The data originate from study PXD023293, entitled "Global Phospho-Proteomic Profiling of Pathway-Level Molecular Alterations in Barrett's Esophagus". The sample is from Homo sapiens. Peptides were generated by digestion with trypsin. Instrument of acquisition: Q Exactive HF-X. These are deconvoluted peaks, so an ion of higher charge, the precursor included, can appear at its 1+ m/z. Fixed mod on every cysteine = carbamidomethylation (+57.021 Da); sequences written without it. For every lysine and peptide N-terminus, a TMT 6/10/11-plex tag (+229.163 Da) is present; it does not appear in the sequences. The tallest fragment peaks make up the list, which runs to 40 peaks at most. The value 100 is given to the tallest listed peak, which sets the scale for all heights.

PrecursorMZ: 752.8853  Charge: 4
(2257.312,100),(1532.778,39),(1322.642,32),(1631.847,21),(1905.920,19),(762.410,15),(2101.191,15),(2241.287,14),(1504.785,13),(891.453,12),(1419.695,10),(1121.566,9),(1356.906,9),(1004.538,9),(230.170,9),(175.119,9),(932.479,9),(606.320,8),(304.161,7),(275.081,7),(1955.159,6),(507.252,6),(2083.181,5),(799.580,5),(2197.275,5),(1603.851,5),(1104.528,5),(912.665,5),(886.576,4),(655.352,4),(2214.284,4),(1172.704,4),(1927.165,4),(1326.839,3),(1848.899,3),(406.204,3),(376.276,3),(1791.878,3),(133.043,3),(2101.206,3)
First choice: DSCKGDSGGPLVCGGVLEGVVTSGSR 0.99
Elemental formula: C118[13C]8H212N34[15N]2O44S2
Error: +0.4 ppm
Explained intensity: 53%
Bonds covered: 15 of 25
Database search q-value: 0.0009
Protein: Complement factor D (CFD, P00746)
Location: 202-227
Protein's organism: Homo sapiens
Precursor neutral mass: 3007.512 Da
Residues the ladder does not order: D1-D6, S7-G9, G19-V20, S23-S25
Peaks accounted for: imm(C(cam)) = 133.043 | y1 = 175.119 | tag ion = 230.170 | int CGG = 275.081 | y4 = 406.204 | y5 = 507.252 | y6 = 606.320 | y8 = 762.410 | y9 = 891.453 | y10 = 1004.538 | b6 = 1121.566 | b9 = 1322.642 | b10 = 1419.695 | a11 = 1504.785 | b11 = 1532.778 | a12 = 1603.851 | b12 = 1631.847 | b13 = 1791.878 | b14 = 1848.899 | b15 = 1905.920